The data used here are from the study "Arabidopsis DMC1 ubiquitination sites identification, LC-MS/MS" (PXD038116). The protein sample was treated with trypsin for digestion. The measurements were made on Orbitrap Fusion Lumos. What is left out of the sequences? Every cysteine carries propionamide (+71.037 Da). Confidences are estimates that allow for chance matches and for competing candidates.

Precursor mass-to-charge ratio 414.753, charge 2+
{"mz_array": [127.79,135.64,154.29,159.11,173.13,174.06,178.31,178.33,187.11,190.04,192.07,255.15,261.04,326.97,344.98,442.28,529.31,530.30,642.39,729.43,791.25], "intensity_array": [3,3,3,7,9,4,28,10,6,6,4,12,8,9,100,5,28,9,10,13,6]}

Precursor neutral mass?
Taking the proton mass 1.00728 off the m/z and then multiplying by 2 gives 827.491 Da.

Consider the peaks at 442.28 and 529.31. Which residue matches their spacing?
Delta = 87.03; match: serine (S) (residue mass 87.03).

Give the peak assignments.
y(4) = 442.28; y(5) +S = 529.31; y(6) +I = 642.39; y(7) +S = 729.43; b(2) +VS = 187.11; y(2)-NH3 = 255.15; a(2) = 159.11

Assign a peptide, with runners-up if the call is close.
VSISGLPR
Match confidence: high, 99%
Close rivals: nothing close